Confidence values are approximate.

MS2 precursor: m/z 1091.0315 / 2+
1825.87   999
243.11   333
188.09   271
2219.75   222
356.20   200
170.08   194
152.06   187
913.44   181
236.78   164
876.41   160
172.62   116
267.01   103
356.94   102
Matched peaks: y16 (1825.87), y16^2 (913.44), b2 +NQ (243.11), b3 +I (356.20)
Putative peptide: NQIPC[Carbamidomethyl]LNSTNYSVEEIATK
Est. probability: 60%
Alternatives: another sequence or form, 40%
Precursor neutral mass: 2180.048 Da

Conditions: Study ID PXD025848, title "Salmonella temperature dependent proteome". organism=Salmonella enterica subsp. enterica serovar Typhimurium str. 14028S. Recorded for this sample: strain: 14028s (NCTC 12023); genotype: wild type; material: whole cell lysate; treatment: growth temperature 20 °C; medium: LB medium. The proteins were cleaved with trypsin. Run on Q Exactive.